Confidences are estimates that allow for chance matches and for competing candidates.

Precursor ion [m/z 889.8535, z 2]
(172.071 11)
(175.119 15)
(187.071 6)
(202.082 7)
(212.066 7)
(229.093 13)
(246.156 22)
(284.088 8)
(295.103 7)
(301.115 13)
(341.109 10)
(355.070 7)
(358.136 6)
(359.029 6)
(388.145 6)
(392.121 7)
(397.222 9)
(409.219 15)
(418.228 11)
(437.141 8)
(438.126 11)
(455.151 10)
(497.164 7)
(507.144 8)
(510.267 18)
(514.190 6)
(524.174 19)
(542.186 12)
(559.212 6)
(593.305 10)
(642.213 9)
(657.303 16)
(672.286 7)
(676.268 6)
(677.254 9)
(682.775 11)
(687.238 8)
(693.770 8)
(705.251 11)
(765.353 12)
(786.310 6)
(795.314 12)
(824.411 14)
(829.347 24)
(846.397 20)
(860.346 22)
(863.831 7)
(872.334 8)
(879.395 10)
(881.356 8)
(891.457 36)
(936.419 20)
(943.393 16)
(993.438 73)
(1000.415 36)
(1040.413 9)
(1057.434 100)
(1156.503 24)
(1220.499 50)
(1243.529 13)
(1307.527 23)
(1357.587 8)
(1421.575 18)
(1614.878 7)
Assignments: y1 +R = 175.119, y2 +A = 246.156, y3 +Y = 409.219, y4 +T = 510.267, y5 +M[Oxidation] = 657.303, y7 +GD = 829.347, y8 +N = 943.393, y9 +G = 1000.415, y10 +G = 1057.434, y11 +Y = 1220.499, y12 +S = 1307.527, y13 +N = 1421.575, b2 +GN = 172.071, b3 +G = 229.093, b4 +E = 358.136, b6 +NS = 559.212, y5-CH4SO = 593.305, y7-CH4SO = 765.353, y8-CH4SO = 879.395, y9-CH4SO = 936.419, y10-CH4SO = 993.438, y10-NH3 = 1040.413, y11-CH4SO = 1156.503, y12-CH4SO = 1243.529, y15-H2O^2 = 795.314, b3-NH3 = 212.066, b4-NH3 = 341.109, b5-NH3 = 455.151, b6-NH3 = 542.186, b7-NH3 = 705.251, int(GE) = 187.071, int(NS) = 202.082, int(NGE) = 301.115, int(GENS) = 388.145
Possible peptides:
  GNGENSYGGNGDM[Oxidation]TYAR (confidence 0.99)
Error: -2.1 ppm | Bonds covered: 14 of 16 | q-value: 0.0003

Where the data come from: The protease here was trypsin. Note that the instrument was Q Exactive HF.